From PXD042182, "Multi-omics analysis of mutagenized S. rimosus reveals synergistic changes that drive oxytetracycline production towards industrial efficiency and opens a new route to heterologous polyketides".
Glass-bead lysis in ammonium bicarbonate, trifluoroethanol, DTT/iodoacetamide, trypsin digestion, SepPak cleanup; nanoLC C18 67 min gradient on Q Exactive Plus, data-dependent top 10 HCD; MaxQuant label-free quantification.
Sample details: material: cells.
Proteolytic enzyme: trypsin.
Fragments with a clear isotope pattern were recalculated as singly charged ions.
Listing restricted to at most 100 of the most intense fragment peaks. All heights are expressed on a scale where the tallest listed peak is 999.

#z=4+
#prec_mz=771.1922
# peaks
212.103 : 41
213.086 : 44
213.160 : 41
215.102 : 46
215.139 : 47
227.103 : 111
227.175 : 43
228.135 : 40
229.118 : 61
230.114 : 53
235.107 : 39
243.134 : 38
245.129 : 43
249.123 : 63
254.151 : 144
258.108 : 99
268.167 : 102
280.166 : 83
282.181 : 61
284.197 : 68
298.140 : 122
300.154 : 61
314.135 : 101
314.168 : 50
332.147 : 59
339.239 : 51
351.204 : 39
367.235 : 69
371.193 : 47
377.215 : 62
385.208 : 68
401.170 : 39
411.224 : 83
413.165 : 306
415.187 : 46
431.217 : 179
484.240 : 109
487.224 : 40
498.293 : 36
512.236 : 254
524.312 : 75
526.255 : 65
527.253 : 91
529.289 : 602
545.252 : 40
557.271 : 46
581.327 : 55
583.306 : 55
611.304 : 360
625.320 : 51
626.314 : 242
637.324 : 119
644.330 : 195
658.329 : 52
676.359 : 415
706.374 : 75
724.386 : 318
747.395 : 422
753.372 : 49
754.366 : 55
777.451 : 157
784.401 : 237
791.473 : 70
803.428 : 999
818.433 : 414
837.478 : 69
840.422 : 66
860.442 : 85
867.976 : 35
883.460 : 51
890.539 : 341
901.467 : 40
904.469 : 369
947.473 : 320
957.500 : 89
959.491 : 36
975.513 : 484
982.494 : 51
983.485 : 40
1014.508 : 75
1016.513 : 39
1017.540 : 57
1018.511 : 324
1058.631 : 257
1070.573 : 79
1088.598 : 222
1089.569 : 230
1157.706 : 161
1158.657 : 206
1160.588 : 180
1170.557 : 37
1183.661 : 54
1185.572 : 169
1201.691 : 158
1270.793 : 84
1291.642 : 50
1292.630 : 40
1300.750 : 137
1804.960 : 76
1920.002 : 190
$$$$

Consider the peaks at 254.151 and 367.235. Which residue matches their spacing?
Taking the difference yields 113.084, in agreement with leucine or isoleucine (L/I), residue mass 113.084.

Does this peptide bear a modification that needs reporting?
No.

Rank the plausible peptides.
GPVLPLAELPAVLPEADVVIIATPLTDTTR
Match confidence: very high

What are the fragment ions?
803.43 y7; 975.51 y9; 904.47 y8; 611.30 int(PEADVV); 890.54 b9; 413.17 int(PEAD); 1058.63 b11; 512.24 int(PEADV); 1088.60 y10; 431.22 int(LTDT); 1157.71 b12; 1201.69 y11; 777.45 b8; 254.15 b3; 1300.75 y12; 298.14 int(PEA); 268.17 int(PAV); 957.50 y9-H2O; 1270.79 b13; 411.22 int(PLAE); 524.31 int(PLAEL); 706.37 y6; 367.24 b4; 284.20 int(AVL); 385.21 int(ADVV); 377.22 y3; 282.18 int(PLA); 1183.66 y11-H2O; 339.24 a4; 415.19 int(EADV)